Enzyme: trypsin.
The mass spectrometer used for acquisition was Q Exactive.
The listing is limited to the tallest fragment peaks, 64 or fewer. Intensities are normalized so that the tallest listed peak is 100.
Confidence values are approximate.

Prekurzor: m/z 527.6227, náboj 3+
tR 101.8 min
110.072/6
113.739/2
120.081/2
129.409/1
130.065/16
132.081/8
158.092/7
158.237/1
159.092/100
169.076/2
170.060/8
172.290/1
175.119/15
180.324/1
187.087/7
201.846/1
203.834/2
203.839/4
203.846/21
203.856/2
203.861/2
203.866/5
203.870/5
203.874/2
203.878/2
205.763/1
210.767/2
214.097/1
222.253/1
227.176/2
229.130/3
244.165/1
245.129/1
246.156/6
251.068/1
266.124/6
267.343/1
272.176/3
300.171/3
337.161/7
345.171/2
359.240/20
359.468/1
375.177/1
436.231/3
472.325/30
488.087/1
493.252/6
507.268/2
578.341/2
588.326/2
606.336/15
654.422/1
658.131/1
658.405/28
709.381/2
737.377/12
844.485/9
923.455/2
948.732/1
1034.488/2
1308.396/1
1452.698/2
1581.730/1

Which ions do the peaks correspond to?
y1 +R = 175.119, y2 +A = 246.156, y3 +L = 359.240, y4 +L = 472.325, y5 +W = 658.405, y6 +W = 844.485, b3 +GAH = 266.124, b4 +A = 337.161, b5 +V = 436.231, b6 +G = 493.252, b7 +L = 606.336, b8 +M = 737.377, b9 +W = 923.455, y1-NH3 = 158.092, y2-NH3 = 229.130, b7-H2O = 588.326, a7 = 578.341, a8 = 709.381, internal LL = 227.176, internal WL-CO = 272.176, internal WL = 300.171, imm(H) = 110.072, imm(W) = 159.092

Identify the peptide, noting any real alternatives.
- GAHAVGLMWWLLAR | confident

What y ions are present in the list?
y1, y2, y3, y4, y5 and y6.